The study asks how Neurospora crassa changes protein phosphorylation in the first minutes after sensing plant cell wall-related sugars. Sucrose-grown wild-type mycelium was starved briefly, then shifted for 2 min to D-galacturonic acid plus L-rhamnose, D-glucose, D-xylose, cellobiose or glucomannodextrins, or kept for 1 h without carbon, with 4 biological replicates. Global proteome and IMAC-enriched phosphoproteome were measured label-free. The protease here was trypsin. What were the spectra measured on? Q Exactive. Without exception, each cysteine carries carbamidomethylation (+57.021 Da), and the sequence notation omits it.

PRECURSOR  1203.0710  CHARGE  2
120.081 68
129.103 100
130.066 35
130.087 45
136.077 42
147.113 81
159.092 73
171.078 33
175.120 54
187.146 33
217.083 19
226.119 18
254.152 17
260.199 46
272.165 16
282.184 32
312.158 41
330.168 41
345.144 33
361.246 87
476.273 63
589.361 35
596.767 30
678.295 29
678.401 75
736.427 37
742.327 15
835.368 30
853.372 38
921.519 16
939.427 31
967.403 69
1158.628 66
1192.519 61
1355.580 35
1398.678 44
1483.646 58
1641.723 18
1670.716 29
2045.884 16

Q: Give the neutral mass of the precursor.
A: Computed: 2404.127 Da. Method: (m/z − 1.00728) × 2.

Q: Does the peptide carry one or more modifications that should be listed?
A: Negative.

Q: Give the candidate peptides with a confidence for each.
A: STEYTDRNPQYQWFIDTLK, confident, 99%

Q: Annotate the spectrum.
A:
* 120.081 = imm. F
* 129.103 = y1-H2O
* 130.087 = y1-NH3
* 136.077 = imm. Y
* 147.113 = y1
* 159.092 = imm. W
* 171.078 = b2-H2O
* 217.083 = int(TD)
* 226.119 = int(PQ)
* 260.199 = y2
* 312.158 = int(IDT-H2O)
* 330.168 = int(IDT)
* 361.246 = y3
* 476.273 = y4
* 589.361 = y5
* 596.767 = b10++
* 678.295 = b11++
* 736.427 = y6
* 742.327 = b12++
* 835.368 = b13++
* 853.372 = b7
* 1192.519 = b10
* 1355.580 = b11
* 1483.646 = b12

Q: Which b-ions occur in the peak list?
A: b7, b10, b11, b12 and b13.

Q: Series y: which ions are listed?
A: y1, y2, y3, y4, y5 and y6.

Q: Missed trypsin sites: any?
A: Total missed: 1 (after R7).

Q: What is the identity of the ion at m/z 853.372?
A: Ion: b7. m/z: 853.372. Corresponds to the first 7 residues (STEYTDR), charge 1+.